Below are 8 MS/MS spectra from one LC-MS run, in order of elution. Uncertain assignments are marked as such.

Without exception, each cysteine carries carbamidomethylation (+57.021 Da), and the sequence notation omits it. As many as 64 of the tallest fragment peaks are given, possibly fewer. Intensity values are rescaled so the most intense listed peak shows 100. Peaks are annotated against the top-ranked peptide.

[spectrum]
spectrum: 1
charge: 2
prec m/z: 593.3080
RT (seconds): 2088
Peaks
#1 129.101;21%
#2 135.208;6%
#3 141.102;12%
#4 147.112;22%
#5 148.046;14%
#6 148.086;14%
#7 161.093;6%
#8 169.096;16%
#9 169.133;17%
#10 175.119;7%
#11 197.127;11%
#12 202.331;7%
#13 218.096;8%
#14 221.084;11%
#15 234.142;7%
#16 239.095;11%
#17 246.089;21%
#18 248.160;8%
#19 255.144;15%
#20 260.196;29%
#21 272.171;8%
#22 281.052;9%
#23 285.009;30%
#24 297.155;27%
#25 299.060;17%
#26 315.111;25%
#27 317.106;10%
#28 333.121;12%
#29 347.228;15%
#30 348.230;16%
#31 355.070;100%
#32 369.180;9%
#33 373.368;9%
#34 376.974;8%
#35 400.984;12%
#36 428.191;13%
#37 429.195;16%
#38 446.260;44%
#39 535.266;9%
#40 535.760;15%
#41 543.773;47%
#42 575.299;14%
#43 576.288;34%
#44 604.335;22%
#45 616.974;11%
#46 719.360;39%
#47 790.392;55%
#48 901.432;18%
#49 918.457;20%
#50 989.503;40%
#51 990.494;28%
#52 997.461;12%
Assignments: {"147.112": "y1", "248.160": "y2", "446.260": "y4", "604.335": "y6", "719.360": "y7", "790.392": "y8", "918.457": "y9", "989.503": "y10", "543.773": "y11^2", "197.127": "b2", "129.101": "y1-H2O", "901.432": "y9-NH3", "535.266": "y11-NH3^2", "169.133": "a2", "297.155": "PAQ internal"}
Proposed sequence: VPAQAN(+0.98)GTPTTK
Probability: 99%
Taxon: Homo sapiens
Neutral mass: 1184.601 Da

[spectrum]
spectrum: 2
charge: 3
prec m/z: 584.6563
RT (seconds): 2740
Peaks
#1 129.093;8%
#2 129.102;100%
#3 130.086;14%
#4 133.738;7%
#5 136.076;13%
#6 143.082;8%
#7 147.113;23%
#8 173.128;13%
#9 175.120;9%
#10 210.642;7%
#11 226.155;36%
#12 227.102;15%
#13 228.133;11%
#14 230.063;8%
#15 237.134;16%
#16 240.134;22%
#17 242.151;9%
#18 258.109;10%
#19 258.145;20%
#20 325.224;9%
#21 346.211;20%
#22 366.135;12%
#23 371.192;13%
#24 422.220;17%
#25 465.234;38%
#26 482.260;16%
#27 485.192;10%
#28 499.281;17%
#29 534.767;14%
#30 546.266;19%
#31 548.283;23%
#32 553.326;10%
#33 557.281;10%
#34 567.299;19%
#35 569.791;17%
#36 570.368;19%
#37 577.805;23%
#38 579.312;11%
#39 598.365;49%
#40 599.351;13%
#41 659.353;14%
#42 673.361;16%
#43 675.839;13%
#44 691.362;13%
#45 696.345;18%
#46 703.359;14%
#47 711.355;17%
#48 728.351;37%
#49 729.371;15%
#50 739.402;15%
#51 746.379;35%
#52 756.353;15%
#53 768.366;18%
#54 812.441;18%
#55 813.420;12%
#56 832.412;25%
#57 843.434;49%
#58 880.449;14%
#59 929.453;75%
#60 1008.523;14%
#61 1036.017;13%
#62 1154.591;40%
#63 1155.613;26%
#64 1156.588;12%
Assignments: {"147.113": "y1", "346.211": "y3", "703.359": "y6", "832.412": "y7", "929.453": "y8", "465.234": "y8^2", "1154.591": "y10", "577.805": "y10^2", "812.441": "y14^2", "258.145": "b2", "499.281": "b4", "598.365": "b5", "739.402": "b13^2", "129.102": "y1-H2O", "130.086": "y1-NH3", "240.134": "b2-H2O", "482.260": "b4-NH3", "325.224": "VPK internal", "371.192": "EQI internal"}
Proposed sequence: KEQIVPKPEEEVAQK
Probability: 99%
Taxon: Homo sapiens
Neutral mass: 1750.947 Da
Specificity: one end was not made by the enzyme

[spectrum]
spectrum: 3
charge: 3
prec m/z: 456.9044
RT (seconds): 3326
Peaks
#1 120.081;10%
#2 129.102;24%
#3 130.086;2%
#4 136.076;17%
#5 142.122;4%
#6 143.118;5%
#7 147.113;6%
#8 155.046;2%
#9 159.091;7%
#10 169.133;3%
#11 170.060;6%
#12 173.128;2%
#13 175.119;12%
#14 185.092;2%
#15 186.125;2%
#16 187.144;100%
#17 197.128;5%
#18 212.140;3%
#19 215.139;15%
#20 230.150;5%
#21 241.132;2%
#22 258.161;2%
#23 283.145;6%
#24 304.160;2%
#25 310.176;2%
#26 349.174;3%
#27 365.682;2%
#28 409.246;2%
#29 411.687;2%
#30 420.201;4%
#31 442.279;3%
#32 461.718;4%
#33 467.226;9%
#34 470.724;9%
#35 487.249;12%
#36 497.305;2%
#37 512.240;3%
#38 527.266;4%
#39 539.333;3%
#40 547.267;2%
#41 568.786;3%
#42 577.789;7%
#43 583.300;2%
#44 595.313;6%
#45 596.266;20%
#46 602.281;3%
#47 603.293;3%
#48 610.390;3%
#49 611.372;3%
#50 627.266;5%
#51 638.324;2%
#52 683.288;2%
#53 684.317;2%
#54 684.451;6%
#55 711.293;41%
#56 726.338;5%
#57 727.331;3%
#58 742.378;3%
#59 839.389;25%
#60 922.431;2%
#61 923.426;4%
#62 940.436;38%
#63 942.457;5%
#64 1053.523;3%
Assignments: {"175.119": "y1", "304.160": "y2", "467.226": "y3", "596.266": "y4", "711.293": "y5", "839.389": "y6", "420.201": "y6^2", "940.436": "y7", "470.724": "y7^2", "1053.523": "y8", "527.266": "y8^2", "577.789": "y9^2", "215.139": "b2", "411.687": "y6-NH3^2", "922.431": "y7-H2O", "461.718": "y7-H2O^2", "568.786": "y9-H2O^2", "197.128": "b2-H2O", "187.144": "a2", "212.140": "TK-H2O internal", "230.150": "TK internal", "136.076": "Imm-Y"}
Proposed sequence: TLTLTKDEYER
Probability: 99%
Neutral mass: 1367.691 Da
Specificity: one end was not made by the enzyme

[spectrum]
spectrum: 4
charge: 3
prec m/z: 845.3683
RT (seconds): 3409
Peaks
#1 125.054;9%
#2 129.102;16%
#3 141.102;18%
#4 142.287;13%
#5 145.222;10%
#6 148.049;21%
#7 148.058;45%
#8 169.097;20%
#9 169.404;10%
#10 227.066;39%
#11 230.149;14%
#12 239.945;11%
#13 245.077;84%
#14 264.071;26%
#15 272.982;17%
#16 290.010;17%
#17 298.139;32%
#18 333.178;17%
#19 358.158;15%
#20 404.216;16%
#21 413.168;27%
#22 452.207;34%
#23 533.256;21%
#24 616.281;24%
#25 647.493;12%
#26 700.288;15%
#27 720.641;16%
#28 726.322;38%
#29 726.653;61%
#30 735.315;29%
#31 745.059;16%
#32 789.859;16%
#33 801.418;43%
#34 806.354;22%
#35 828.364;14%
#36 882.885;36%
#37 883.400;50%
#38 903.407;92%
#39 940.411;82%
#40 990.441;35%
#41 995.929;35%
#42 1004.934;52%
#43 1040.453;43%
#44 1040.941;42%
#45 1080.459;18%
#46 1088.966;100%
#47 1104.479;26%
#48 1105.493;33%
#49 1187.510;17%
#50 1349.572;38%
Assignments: {"333.178": "y3", "404.216": "y4", "533.256": "y5", "735.315": "y7", "806.354": "y8", "903.407": "y9", "452.207": "y9^2", "990.441": "y10", "1349.572": "y13", "789.859": "y15^2", "882.885": "y17^2", "940.411": "y18^2", "1004.934": "y19^2", "1040.453": "y20^2", "1088.966": "y21^2", "726.322": "y21^3", "245.077": "b2", "358.158": "b3", "129.102": "y1-H2O", "995.929": "y19-H2O^2", "1080.459": "y21-NH3^2", "227.066": "b2-H2O", "141.102": "PA-CO internal", "169.097": "PA internal", "230.149": "TK internal", "298.139": "PAE internal", "413.168": "PAEN(+0.98) internal", "726.653": "y21^3+i"}
Proposed sequence: EDLPAEN(+0.98)GETKTEESPASDEAGEK
Probability: 98%
Taxon: Homo sapiens
Neutral mass: 2533.083 Da

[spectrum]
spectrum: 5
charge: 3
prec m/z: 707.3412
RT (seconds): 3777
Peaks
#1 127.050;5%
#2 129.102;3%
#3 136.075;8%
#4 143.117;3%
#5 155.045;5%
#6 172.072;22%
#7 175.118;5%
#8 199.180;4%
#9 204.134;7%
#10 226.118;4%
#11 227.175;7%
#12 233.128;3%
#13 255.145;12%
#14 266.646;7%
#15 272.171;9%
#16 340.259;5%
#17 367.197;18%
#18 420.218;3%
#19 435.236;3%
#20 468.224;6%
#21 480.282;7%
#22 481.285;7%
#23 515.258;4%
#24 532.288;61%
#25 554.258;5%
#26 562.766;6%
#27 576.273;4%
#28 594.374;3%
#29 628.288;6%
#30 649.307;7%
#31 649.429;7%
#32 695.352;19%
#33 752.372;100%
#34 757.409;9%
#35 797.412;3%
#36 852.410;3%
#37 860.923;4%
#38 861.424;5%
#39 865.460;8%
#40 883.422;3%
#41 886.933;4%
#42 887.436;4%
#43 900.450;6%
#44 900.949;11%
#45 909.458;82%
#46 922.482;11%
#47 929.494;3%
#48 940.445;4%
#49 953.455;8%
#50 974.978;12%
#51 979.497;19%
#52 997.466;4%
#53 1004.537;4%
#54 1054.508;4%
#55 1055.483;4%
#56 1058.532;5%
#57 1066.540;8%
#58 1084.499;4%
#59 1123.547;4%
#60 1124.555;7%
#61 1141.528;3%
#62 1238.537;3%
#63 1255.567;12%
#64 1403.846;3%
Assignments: {"175.118": "y1", "272.171": "y2", "435.236": "y3", "532.288": "y4", "266.646": "y4^2", "695.352": "y5", "752.372": "y6", "865.460": "y7", "922.482": "y8", "979.497": "y9", "1066.540": "y10", "1123.547": "y11", "860.923": "y18^2", "909.458": "y19^2", "974.978": "y20^2", "172.072": "b2", "883.422": "b9", "940.445": "b10", "997.466": "b11", "1141.528": "b13", "1255.567": "b15", "628.288": "b15^2", "255.145": "y2-NH3", "515.258": "y4-NH3", "852.410": "y18-NH3^2", "900.450": "y19-H2O^2", "900.949": "y19-NH3^2", "155.045": "b2-NH3", "1238.537": "b15-NH3", "226.118": "PQ internal", "136.075": "Imm-Y", "861.424": "y18^2+i"}
Proposed sequence: GNMPQR(+28.03)GGGGGGSGGIGYPYPR
Probability: 80%
Neutral mass: 2119.002 Da

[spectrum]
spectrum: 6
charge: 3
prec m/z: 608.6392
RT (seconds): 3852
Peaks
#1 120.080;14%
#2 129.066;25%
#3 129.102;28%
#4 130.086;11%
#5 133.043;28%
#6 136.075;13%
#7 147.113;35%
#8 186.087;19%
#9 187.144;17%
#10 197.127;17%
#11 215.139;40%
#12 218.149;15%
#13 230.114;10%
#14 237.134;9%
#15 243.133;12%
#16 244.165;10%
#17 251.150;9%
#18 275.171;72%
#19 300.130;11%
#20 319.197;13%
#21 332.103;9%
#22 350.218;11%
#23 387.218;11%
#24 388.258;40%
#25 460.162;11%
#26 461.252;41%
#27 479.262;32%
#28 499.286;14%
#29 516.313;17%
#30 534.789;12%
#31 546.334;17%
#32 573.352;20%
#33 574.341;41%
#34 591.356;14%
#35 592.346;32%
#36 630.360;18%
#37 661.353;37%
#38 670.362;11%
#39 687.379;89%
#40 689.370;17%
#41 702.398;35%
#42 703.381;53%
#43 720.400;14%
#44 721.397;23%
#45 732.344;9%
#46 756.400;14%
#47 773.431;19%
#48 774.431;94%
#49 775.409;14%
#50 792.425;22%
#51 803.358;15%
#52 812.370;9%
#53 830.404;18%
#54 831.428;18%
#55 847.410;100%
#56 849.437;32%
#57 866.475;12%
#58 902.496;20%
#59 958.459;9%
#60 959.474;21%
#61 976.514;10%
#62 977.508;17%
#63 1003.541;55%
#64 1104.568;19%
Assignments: {"147.113": "y1", "218.149": "y2", "275.171": "y3", "388.258": "y4", "516.313": "y5", "630.360": "y6", "687.379": "y7", "847.410": "y8", "243.133": "b2", "479.262": "b4", "592.346": "b5", "721.397": "b6", "792.425": "b7", "849.437": "b8", "977.508": "b9", "129.102": "y1-H2O", "130.086": "y1-NH3", "499.286": "y5-NH3", "670.362": "y7-NH3", "461.252": "b4-H2O", "574.341": "b5-H2O", "703.381": "b6-H2O", "775.409": "b7-NH3", "831.428": "b8-H2O", "830.404": "b16-H2O^2", "215.139": "a2", "129.066": "AG internal", "186.087": "GQ internal", "237.134": "VH internal", "251.150": "HI internal", "300.130": "GNQ internal", "332.103": "CGN internal", "350.218": "IVH internal", "460.162": "QCGN internal", "133.043": "Imm-C(cam)"}
Proposed sequence: EIVHIQ(+0.98)AGQCGNQIGAK
Probability: 45%
Close rivals: EIVHLQ(+0.98)AGQCGNQIGAK, probability 45%; EIVHIQAGQ(+0.98)CGNQIGAK, probability 5%
Neutral mass: 1822.896 Da

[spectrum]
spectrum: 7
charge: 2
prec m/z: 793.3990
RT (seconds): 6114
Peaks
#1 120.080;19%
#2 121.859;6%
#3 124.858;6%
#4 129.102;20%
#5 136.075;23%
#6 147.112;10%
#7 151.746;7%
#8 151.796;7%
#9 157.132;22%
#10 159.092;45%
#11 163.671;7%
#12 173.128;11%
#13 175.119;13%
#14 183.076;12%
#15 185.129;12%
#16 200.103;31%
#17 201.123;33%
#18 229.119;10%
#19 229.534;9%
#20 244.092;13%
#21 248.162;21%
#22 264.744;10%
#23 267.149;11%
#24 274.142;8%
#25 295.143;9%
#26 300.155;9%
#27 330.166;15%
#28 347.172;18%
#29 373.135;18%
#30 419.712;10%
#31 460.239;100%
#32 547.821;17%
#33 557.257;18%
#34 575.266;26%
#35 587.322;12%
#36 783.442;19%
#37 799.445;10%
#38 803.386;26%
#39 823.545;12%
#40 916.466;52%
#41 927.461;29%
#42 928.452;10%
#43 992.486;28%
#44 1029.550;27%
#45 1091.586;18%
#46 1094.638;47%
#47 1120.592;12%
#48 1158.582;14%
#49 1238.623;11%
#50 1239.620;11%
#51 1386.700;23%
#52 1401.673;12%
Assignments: {"147.112": "y1", "248.162": "y2", "460.239": "y4", "575.266": "y5", "803.386": "y7", "916.466": "y8", "1029.550": "y9", "1158.582": "y10", "1401.673": "y12", "185.129": "b2", "300.155": "b3", "557.257": "b5", "129.102": "y1-H2O", "157.132": "a2", "373.135": "DQE internal"}
Proposed sequence: ALDQEIIEVDPDTK
Probability: 99%
Taxon: Homo sapiens
Neutral mass: 1584.783 Da
Specificity: one end was not made by the enzyme

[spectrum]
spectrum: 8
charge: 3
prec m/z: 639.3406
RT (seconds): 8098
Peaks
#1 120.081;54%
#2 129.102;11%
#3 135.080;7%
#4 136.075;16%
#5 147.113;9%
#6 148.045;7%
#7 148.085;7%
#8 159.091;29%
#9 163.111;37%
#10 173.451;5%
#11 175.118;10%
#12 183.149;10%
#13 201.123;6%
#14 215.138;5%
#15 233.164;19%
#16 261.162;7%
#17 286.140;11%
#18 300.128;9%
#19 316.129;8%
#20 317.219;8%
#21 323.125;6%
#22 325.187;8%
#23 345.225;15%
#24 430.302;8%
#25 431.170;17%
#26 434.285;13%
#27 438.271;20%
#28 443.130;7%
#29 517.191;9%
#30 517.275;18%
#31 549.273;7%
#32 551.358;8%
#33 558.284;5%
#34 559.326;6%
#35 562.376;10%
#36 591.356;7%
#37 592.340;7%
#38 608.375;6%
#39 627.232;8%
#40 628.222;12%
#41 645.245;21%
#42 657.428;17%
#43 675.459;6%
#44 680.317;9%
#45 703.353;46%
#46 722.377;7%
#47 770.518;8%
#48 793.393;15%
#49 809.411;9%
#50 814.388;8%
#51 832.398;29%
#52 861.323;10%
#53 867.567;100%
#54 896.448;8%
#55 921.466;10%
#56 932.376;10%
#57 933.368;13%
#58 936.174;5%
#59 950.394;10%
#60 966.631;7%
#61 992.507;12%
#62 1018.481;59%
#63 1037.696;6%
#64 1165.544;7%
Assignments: {"147.113": "y1", "317.219": "y3", "430.302": "y4", "657.428": "y6", "770.518": "y7", "867.567": "y8", "434.285": "y8^2", "966.631": "y9", "300.128": "b4", "517.191": "b6", "645.245": "b7", "950.394": "b10", "129.102": "y1-H2O", "443.130": "b5-NH3", "627.232": "b7-H2O", "628.222": "b7-NH3", "861.323": "b9-H2O", "932.376": "b10-H2O", "933.368": "b10-NH3", "325.187": "PLN internal", "438.271": "PLNL internal", "551.358": "PLNLI internal", "608.375": "PLNLIG internal", "120.081": "Imm-F"}
Proposed sequence: QGGGCGQFSAVPLNLIGLK
Probability: 99%
Taxon: Homo sapiens
Neutral mass: 1915.000 Da
Specificity: one end was not made by the enzyme

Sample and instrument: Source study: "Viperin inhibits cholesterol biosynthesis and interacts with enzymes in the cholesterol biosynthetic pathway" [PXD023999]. The analysed material came from Homo sapiens. The study asks how the antiviral protein viperin affects cholesterol biosynthesis and which proteins it binds. FLAG-tagged viperin or empty vector was expressed in HEK293T cells, and anti-FLAG immunoprecipitates were analysed by label-free proteomics in triplicate to define the viperin interactome. Sample details: strain: HEK293T; material: cells; genotype: 3x-FLAG empty vector; treatment: anti-FLAG pull-down; extract: anti-FLAG immunoprecipitation. The digestion used trypsin. Acquired on Orbitrap Fusion with HCD.